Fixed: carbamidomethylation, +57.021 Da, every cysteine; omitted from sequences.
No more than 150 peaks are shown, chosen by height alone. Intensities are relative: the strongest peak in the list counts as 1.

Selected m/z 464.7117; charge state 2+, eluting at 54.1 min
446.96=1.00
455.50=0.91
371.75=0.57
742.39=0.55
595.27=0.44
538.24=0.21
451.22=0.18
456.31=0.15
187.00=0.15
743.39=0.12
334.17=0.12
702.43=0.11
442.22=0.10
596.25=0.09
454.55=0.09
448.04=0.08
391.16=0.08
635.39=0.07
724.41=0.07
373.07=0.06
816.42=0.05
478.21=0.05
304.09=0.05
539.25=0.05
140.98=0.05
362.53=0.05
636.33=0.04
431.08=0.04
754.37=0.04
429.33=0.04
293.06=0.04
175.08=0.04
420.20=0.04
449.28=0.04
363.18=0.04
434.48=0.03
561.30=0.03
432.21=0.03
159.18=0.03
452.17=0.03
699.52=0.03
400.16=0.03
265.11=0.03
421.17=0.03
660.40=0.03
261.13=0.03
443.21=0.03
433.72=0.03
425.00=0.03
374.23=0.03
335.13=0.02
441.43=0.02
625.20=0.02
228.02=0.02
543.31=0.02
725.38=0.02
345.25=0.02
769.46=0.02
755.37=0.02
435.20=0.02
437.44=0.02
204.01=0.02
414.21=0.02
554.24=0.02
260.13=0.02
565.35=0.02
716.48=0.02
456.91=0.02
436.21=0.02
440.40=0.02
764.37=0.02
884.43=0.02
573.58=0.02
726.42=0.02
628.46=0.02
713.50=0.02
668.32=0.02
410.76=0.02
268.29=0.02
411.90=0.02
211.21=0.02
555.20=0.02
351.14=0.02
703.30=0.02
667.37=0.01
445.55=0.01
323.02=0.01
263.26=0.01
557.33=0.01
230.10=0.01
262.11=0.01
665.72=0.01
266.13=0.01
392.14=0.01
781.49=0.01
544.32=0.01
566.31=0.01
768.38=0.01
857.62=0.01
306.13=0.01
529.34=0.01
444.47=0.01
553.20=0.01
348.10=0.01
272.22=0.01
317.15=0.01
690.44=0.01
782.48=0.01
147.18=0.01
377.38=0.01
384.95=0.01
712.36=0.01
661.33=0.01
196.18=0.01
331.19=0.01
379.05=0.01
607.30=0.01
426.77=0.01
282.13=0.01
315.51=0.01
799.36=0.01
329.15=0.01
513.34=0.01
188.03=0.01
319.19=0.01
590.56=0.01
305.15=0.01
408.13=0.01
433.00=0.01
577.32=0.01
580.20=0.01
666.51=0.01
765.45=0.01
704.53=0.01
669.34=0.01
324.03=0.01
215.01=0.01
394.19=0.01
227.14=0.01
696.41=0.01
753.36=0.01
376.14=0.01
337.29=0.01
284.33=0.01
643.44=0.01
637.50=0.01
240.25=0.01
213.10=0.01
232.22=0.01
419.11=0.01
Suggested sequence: ADFGSFER (99%)
Modifications: none
Elemental formula: C41H57N11O14
Explained intensity: 50%
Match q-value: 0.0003
Protein: superoxide dismutase (HNR31_000047, A0A7W0BX79)
Protein's organism: Thermaerobacillus caldiproteolyticus
Neutral mass: 927.409 Da
Matched peaks: 175.08: y1, 187.00: b2, 304.09: y2, 334.17: b3, 371.75: y6^2+, 373.07: b4-H2O, 391.16: b4, 392.14: b4 iso1, 451.22: y3, 452.17: y3 iso1, 455.50: parent-H2O^2+, 478.21: b5, 538.24: y4, 539.25: y4 iso1, 595.27: y5, 596.25: y5 iso1, 625.20: b6, 724.41: y6-H2O, 742.39: y6, 743.39: y6 iso1, 754.37: b7, 755.37: b7 iso1

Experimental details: The sample originates from Thermaerobacillus caldiproteolyticus. Sample details: strain: 1A02591; material: culture supernatant (secretome); medium: casein medium (0.3% casein, 0.2% yeast extract, artificial seawater, pH 7.5); time: 12 h growth at 55°C; extract: TCA/acetone precipitated proteins, trypsin digest; genome: JAEILW000000000. Protease for the digest: trypsin. Mass spectrometer: LTQ Orbitrap Elite. Fragmentation method: CID. Fragment m/z values are accurate only to about 0.5.